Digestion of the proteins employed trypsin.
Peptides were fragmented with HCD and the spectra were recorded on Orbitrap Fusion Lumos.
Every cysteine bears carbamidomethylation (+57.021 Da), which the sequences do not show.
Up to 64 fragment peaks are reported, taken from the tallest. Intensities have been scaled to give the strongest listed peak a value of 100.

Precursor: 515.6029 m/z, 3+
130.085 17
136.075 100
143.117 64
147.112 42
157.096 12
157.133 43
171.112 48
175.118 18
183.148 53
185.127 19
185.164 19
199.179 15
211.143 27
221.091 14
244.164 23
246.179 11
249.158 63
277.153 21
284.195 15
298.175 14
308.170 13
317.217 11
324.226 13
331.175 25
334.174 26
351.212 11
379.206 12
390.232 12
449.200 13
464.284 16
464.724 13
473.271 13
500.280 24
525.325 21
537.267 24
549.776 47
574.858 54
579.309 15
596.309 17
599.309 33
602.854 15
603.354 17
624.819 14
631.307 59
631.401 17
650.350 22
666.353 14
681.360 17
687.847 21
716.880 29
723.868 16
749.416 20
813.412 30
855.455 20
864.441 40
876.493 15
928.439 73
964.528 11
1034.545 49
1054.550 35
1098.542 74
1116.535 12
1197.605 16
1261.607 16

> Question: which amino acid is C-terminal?
Lysine, written K.

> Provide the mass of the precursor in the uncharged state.
(m/z − 1.00728) × 3 = 1543.787 Da.

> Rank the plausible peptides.
VALYGIDYLM[+15.9949]KDK
Match probability: 0.99

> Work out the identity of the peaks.
130.085 y1-NH3; 136.075 imm(Y); 143.117 a2; 147.112 y1; 171.112 b2; 284.195 b3; 334.174 int LYG; 390.232 y3; 449.200 int YGID; 464.724 y7^2; 473.271 y4-CH4SO; 537.267 y4; 549.776 y9^2; 599.309 y10-CH4SO^2; 631.307 y10^2; 650.350 y5; 687.847 y11^2; 749.416 y6-CH4SO; 813.412 y6; 864.441 y7-CH4SO; 928.439 y7; 1034.545 y9-CH4SO; 1098.542 y9; 1197.605 y10-CH4SO; 1261.607 y10

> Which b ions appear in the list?
b2 and b3.

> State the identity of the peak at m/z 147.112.
It is y1 at m/z 147.112: the last residue (K), charge 1+.